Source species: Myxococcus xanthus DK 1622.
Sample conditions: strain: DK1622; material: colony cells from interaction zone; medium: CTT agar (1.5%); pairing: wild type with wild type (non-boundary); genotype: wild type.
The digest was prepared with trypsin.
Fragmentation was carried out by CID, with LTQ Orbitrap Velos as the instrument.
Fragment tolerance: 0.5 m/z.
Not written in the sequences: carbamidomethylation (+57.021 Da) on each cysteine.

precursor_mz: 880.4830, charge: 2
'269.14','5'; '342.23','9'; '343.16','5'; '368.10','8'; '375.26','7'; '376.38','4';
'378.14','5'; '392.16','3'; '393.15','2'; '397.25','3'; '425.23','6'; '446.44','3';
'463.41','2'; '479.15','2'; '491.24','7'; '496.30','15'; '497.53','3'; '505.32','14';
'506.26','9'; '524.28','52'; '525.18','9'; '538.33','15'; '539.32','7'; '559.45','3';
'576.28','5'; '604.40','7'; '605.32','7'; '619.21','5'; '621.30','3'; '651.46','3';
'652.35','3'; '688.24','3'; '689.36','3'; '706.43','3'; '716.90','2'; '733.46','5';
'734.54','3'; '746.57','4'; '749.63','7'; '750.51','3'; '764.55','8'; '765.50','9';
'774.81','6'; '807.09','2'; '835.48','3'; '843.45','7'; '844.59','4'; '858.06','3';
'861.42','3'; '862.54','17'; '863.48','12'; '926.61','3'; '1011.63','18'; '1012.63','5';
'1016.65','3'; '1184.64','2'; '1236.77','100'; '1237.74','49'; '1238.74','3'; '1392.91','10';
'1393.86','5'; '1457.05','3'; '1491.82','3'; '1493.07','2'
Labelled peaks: 505.32 y5, 576.28 y6, 843.45 y9, 1011.63 y11, 1236.77 y13, 1392.91 y15, 1491.82 y16, 269.14 b2, 368.10 b3, 425.23 b4, 524.28 b5, 621.30 b6, 1184.64 b12, 559.45 y6-NH3, 397.25 a4, 496.30 a5, 525.18 b5 13C, 844.59 y9 13C, 1012.63 y11 13C, 1237.74 y13 13C, 1393.86 y15 13C
Best candidate: MHVGVPQPAPAVATVASK, near certain, 99%
Modifications: none
Calculated mass: 1758.9451 Da
Share of listed intensity explained: 60%
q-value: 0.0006
Taxon: Myxococcus xanthus